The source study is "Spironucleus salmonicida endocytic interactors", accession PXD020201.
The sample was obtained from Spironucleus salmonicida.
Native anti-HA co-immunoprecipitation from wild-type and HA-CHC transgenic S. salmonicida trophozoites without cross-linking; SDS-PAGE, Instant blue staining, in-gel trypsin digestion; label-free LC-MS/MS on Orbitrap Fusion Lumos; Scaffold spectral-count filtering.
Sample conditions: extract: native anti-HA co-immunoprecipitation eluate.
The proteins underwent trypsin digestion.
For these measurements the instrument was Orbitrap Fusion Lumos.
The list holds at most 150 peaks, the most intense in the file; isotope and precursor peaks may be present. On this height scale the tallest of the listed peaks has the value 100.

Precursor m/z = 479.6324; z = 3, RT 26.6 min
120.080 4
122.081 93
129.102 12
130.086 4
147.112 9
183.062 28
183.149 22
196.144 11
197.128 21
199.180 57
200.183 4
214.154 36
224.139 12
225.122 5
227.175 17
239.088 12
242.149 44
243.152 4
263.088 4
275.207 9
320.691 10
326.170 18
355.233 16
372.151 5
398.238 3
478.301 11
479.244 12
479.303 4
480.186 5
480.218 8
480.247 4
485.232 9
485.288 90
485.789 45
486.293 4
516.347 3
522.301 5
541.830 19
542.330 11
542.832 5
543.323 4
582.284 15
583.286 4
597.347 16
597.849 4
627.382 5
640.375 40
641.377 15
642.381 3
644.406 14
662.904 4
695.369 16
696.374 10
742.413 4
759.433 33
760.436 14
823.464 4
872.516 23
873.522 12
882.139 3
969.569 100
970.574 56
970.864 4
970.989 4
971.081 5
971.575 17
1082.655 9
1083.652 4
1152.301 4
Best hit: ILQLPIDQQIKK - almost certain
Mods: none; Molecular formula: C66H117N17O18; Monoisotopic mass: 1435.8762 Da; Mass error: -0.6 ppm; Bond coverage: 9 of 11; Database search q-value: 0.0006; Protein's organism: Spironucleus salmonicida; Measured neutral mass: 1435.875 Da; Stretches of unproven order: Q9-I10
Fragment matches: y1-H2O at 129.102, y1-NH3 at 130.086, y1 at 147.112, a2 at 199.180, a2+i at 200.183, internal-LQ-CO at 214.154, b2 at 227.175, internal-LQ at 242.149, internal-LQ+i at 243.152, y2 at 275.207, internal-PID at 326.170, b3 at 355.233, internal-DQQ at 372.151, internal-IDQQ at 485.232, y8²⁺ at 485.288, y8²⁺+i at 485.789, y8²⁺+2i at 486.293, y4 at 516.347, y9²⁺ at 541.830, y9²⁺+i at 542.330, y9²⁺+2i at 542.832, internal-PIDQQ at 582.284, internal-PIDQQ+i at 583.286, y10-NH3²⁺ at 597.347, y10-NH3²⁺+i at 597.849, y5-NH3 at 627.382, y5 at 644.406, internal-PIDQQI at 695.369, internal-PIDQQI+i at 696.374, y6-NH3 at 742.413, y6 at 759.433, y6+i at 760.436, y7 at 872.516, y7+i at 873.522, y8 at 969.569, y8+i at 970.574, y9 at 1082.655, y9+i at 1083.652